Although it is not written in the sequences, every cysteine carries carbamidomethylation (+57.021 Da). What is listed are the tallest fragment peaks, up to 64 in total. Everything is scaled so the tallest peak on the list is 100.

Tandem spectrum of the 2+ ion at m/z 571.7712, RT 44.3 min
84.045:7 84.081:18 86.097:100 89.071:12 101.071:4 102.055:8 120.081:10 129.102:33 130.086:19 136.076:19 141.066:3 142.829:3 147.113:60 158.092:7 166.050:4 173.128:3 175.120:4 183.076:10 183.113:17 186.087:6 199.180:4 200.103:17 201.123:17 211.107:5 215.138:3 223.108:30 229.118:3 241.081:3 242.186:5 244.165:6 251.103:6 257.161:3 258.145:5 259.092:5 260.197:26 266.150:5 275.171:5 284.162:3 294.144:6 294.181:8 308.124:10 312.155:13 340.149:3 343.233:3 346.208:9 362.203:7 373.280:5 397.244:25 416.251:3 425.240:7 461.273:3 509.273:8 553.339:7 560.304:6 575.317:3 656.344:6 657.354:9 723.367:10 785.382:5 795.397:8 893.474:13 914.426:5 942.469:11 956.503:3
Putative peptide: EVEEFYAQK, probability 0.99
Chemical formula: C52H75N11O18 | Calculated mass: 1141.5292 Da | Precursor error: -1.1 ppm | Intensity explained: 36% | Bonds covered: 7 of 8 | Protein: Peptidase family M49 (PBR_0117, D8DXT4) | Location: 184-192 | Residues the ladder does not order: E1-V2
Assignments:
- 147.113: y1 +K
- 275.171: y2 +Q
- 346.208: y3 +A
- 509.273: y4 +Y
- 656.344: y5 +F
- 785.382: y6 +E
- 914.426: y7 +E
- 229.118: b2 +EV
- 129.102: y1-H2O
- 130.086: y1-NH3
- 257.161: y2-H2O
- 258.145: y2-NH3
- 211.107: b2-H2O
- 340.149: b3-H2O
- 102.055: a1
- 201.123: a2
- 84.045: imm(E-H2O)
- 84.081: imm(K-NH3)
- 101.071: imm(Q)
- 120.081: imm(F)
- 136.076: imm(Y)

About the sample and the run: Taxonomy: Segatella baroniae B14. Experimental condition: strain: B14; material: cells; medium: M2-B. Enzyme used for proteolysis: trypsin. The instrument in this experiment was Q Exactive HF; ions were fragmented by HCD.